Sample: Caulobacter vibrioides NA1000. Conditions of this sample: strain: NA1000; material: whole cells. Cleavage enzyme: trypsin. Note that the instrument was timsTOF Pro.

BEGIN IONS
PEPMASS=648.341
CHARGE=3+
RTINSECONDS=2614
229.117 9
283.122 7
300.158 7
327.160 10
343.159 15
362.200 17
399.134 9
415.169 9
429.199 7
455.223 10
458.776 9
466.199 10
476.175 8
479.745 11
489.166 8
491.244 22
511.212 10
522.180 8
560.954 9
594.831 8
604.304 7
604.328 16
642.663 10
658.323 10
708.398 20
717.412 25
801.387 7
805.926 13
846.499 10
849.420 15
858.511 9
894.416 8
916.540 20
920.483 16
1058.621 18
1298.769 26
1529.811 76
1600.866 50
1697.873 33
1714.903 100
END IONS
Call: DLNANDLEAAAKIIEGSAK [50%]; else DLNANDIEAAAKIIEGSAK [50%]
Peak assignments (best match): 229.117 = b2, 343.159 = b3, 362.200 = y4, 429.199 = DLEA internal, 458.776 = y9++, 491.244 = y5, 511.212 = b5-NH3, 604.328 = y6, 642.663 = precursor-NH3+++, 708.398 = y14++, 717.412 = y7, 916.540 = y9, 1058.621 = y11, 1529.811 = y15, 1600.866 = y16, 1697.873 = y17-NH3, 1714.903 = y17